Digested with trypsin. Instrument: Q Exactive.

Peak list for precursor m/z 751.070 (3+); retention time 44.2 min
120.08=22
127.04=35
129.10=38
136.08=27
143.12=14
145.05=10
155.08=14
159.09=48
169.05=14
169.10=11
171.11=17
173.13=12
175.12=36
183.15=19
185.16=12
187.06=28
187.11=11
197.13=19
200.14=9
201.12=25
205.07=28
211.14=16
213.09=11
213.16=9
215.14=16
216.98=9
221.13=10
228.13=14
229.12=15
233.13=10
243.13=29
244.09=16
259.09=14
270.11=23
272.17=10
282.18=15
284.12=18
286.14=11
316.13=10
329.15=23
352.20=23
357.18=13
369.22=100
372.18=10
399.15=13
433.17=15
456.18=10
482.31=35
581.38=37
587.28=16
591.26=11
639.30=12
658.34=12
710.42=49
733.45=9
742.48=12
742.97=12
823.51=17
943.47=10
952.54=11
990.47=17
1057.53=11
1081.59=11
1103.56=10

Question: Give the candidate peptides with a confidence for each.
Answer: VAWEAGKDLSIEEIEVLPPR
Conf.: 0.99
Also possible: -

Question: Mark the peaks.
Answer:
mz,ion
143.12,a2
159.09,W immonium
171.11,b2
175.12,y1
272.17,y2
352.20,y3-NH3
369.22,y3
372.18,int(IEE)
482.31,y4
581.38,y5
710.42,y6
823.51,y7
952.54,y8
1057.53,b10
1081.59,y9

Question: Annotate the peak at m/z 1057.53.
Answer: m/z 1057.53, ion b10, the first 10 residues (VAWEAGKDLS), charge 1+.

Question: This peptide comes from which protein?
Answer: S-(hydroxymethyl)glutathione dehydrogenase (CC77DRAFT_1023456, A0A177DDT2, Alternaria alternata), residues 16 to 35; it is shared, with other genes numbering 1.